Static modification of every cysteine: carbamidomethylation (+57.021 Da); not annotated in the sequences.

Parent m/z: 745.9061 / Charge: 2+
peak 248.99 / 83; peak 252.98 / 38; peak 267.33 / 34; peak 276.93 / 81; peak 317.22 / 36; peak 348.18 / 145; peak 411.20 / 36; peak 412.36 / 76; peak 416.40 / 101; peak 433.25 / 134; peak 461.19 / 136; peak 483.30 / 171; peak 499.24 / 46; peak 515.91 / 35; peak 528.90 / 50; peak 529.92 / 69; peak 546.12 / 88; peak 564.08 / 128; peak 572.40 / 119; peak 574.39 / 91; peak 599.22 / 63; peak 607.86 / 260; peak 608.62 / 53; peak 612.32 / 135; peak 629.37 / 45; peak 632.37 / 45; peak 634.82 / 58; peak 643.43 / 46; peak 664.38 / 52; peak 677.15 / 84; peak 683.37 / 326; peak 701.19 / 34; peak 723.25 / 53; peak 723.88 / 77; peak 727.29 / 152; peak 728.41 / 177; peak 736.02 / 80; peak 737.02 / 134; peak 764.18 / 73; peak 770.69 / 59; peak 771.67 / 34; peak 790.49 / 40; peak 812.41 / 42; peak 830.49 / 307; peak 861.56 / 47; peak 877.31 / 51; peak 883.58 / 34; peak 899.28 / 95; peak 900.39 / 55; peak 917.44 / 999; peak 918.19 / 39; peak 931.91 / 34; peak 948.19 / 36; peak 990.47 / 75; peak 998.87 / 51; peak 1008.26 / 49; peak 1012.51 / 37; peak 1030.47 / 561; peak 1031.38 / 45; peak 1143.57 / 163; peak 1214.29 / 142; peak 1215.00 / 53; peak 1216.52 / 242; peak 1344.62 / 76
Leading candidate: YLALLSFAEAHQK - secure, 99%
Mods: none; Molecular formula: C70H107N17O19; Calculated mass: 1489.7929 Da; Precursor mass error: +3.2 ppm; Bond coverage: 11 of 12; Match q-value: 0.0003; Precursor neutral mass: 1489.798 Da; Order not shown by the fragments: Y1-L2
Fragment annotation: 412.36 -> y3, 483.30 -> y4, 612.32 -> y5, 683.37 -> y6, 830.49 -> y7, 917.44 -> y8, 1030.47 -> y9, 515.91 -> y9(2+), 1143.57 -> y10, 572.40 -> y10(2+), 607.86 -> y11(2+), 348.18 -> b3, 461.19 -> b4, 574.39 -> b5, 1216.52 -> b11, 1344.62 -> b12, 812.41 -> y7-18, 1012.51 -> y9-18, 643.43 -> b6-18, 790.49 -> b7-18, 861.56 -> b8-18, 990.47 -> b9-18, 433.25 -> a4, 737.02 -> precursor-18(2+), 1031.38 -> y9 isotope

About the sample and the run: Species listed for the study: Acetobacterium wieringae and Anaerotignum neopropionicum DSM 3847. Enzymatic digestion was performed using trypsin. Run on LTQ Orbitrap, fragmented with CID. The fragment scans are low resolution (about ±0.5 m/z).